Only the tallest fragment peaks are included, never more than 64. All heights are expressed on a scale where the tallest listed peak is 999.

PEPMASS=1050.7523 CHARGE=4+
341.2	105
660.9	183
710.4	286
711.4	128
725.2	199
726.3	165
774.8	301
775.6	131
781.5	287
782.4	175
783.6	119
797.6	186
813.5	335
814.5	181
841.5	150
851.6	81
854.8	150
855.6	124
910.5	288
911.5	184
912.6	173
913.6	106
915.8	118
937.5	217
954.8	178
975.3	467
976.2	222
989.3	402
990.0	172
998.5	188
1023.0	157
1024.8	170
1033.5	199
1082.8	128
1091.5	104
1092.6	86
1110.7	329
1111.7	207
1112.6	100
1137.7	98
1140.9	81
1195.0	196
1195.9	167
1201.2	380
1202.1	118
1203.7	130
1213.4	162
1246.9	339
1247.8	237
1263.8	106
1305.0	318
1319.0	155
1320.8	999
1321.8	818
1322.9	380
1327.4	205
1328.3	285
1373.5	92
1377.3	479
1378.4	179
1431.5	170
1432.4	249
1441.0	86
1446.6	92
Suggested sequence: NPFNKPN[+0.9840]IETGENHN[+0.9840]GQSISNENDVKPISIEAPQFYR (very weak, 15%) / NPFN[+0.9840]KPNIETGENHN[+0.9840]GQSISNENDVKPISIEAPQFYR (very weak, 10%) / NPFNKPNIETGEN[+0.9840]HN[+0.9840]GQSISNENDVKPISIEAPQFYR (very weak, 10%) / N[+0.9840]PFNKPNIETGENHN[+0.9840]GQSISNENDVKPISIEAPQFYR (very weak, 5%)
Assigned peaks for the first candidate:
341.2	105 = unassigned
660.9	183 = y11++
710.4	286 = y5
711.4	128 = y5 13C
725.2	199 = y12++
726.3	165 = unassigned
774.8	301 = y13++
775.6	131 = unassigned
781.5	287 = y6
782.4	175 = y6 13C
783.6	119 = unassigned
797.6	186 = b14++
813.5	335 = b7
814.5	181 = b7 13C
841.5	150 = unassigned
851.6	81 = unassigned
854.8	150 = unassigned
855.6	124 = unassigned
910.5	288 = y7
911.5	184 = y7 13C
912.6	173 = unassigned
913.6	106 = unassigned
915.8	118 = y24+++
937.5	217 = unassigned
954.8	178 = unassigned
975.3	467 = unassigned
976.2	222 = unassigned
989.3	402 = unassigned
990.0	172 = unassigned
998.5	188 = unassigned
1023.0	157 = unassigned
1024.8	170 = unassigned
1033.5	199 = unassigned
1082.8	128 = unassigned
1091.5	104 = unassigned
1092.6	86 = unassigned
1110.7	329 = y9 or y19++
1111.7	207 = unassigned
1112.6	100 = unassigned
1137.7	98 = unassigned
1140.9	81 = b31+++
1195.0	196 = unassigned
1195.9	167 = unassigned
1201.2	380 = unassigned
1202.1	118 = unassigned
1203.7	130 = b22-H2O++
1213.4	162 = unassigned
1246.9	339 = y22++
1247.8	237 = unassigned
1263.8	106 = unassigned
1305.0	318 = unassigned
1319.0	155 = unassigned
1320.8	999 = y11
1321.8	818 = y11 13C
1322.9	380 = unassigned
1327.4	205 = b24++
1328.3	285 = unassigned
1373.5	92 = unassigned
1377.3	479 = unassigned
1378.4	179 = unassigned
1431.5	170 = unassigned
1432.4	249 = unassigned
1441.0	86 = b26++
1446.6	92 = unassigned

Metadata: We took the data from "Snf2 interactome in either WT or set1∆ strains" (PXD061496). Organism of origin: Saccharomyces cerevisiae. Sample conditions: material: Snf2-GFP affinity purification; extract: GFP nanobody pull-down, in-gel trypsin digest. Cleavage enzyme: trypsin. Analysis was carried out on Orbitrap Fusion. Expect fragment mass errors of up to 0.5 m/z.